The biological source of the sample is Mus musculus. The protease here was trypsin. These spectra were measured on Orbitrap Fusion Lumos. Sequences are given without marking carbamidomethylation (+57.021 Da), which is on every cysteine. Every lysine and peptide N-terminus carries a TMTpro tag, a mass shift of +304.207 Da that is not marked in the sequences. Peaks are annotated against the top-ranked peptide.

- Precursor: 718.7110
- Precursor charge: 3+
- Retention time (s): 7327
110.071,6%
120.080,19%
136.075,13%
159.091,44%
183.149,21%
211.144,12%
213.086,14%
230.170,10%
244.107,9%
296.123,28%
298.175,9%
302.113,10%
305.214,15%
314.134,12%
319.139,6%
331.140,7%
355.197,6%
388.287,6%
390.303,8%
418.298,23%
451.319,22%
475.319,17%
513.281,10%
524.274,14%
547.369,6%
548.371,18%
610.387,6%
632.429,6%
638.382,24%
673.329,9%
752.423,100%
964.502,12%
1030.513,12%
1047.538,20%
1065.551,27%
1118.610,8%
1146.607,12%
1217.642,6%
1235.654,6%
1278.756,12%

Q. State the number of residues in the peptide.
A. Length: 17 residues.

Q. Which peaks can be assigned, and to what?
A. y2+ +WN 319.139 | y6+ 673.329 | b1+ +I 418.298 | b2+ +G 475.319 | b3+ +Y 638.382 | b4+ +N 752.423 | b6+ +PD 964.502 | b7+ +T 1065.551 | b9+ +VA 1235.654 | y2-NH3+ 302.113 | b7-H2O+ 1047.538 | b8-H2O+ 1146.607 | b9-H2O+ 1217.642 | a1+ 390.303 | a3+ 610.387 | PI-CO internal 183.149 | PI internal 211.144 | PD internal 213.086 | GW internal 244.107 | PDT-H2O internal 296.123 | PIS internal 298.175 | PDT internal 314.134 | SGW internal 331.140 | PISG internal 355.197 | imm(F) 120.080 | imm(Y) 136.075 | imm(W) 159.091 | tag ion 305.214

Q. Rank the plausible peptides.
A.
* IGYNPDTVAFVPISGWN	99%

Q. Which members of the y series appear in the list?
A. y2 and y6.